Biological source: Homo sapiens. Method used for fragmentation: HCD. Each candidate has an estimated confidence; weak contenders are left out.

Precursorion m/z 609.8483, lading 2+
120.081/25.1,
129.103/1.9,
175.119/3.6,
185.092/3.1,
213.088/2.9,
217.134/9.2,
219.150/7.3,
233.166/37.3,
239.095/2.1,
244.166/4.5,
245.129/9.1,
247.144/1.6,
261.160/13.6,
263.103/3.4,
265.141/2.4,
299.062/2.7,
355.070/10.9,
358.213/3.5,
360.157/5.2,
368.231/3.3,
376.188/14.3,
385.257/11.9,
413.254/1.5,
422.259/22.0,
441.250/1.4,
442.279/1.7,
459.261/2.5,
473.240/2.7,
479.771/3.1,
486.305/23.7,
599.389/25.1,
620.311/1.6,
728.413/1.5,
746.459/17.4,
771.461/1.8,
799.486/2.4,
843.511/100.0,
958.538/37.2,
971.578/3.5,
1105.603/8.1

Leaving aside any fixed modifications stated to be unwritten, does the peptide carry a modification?
No, none to report.

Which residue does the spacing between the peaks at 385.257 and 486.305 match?
The two peaks differ by 101.048; this matches threonine (T), residue mass 101.048.

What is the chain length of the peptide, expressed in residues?
10 residues long.

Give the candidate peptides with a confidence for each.
IFDPFLTPLR
Match confidence: secure, 99%

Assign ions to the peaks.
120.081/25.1 [immonium F],
129.103/1.9 [unknown],
175.119/3.6 [y(1)],
185.092/3.1 [int DP-CO],
213.088/2.9 [int DP],
217.134/9.2 [int PF-CO],
219.150/7.3 [unknown],
233.166/37.3 [a(2)],
239.095/2.1 [unknown],
244.166/4.5 [unknown],
245.129/9.1 [int PF],
247.144/1.6 [unknown],
261.160/13.6 [b(2)],
263.103/3.4 [int FD],
265.141/2.4 [unknown],
299.062/2.7 [unknown],
355.070/10.9 [unknown],
358.213/3.5 [int PFL],
360.157/5.2 [int FDP],
368.231/3.3 [y(3)-NH3],
376.188/14.3 [b(3)],
385.257/11.9 [y(3)],
413.254/1.5 [y(7)-H2O^2],
422.259/22.0 [y(7)^2],
441.250/1.4 [unknown],
442.279/1.7 [unknown],
459.261/2.5 [int PFLT],
473.240/2.7 [b(4)],
479.771/3.1 [y(8)^2],
486.305/23.7 [y(4)],
599.389/25.1 [y(5)],
620.311/1.6 [b(5)],
728.413/1.5 [unknown],
746.459/17.4 [y(6)],
771.461/1.8 [unknown],
799.486/2.4 [unknown],
843.511/100.0 [y(7)],
958.538/37.2 [y(8)],
971.578/3.5 [unknown],
1105.603/8.1 [y(9)]

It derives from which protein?
Carbonic anhydrase-related protein 10 (CA10, Q9NS85), residues 77 to 86.

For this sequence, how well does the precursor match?
Theoretical m/z 609.8477; mass error +1.0 ppm.

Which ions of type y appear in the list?
y1, y3, y4, y5, y6, y7, y8 and y9.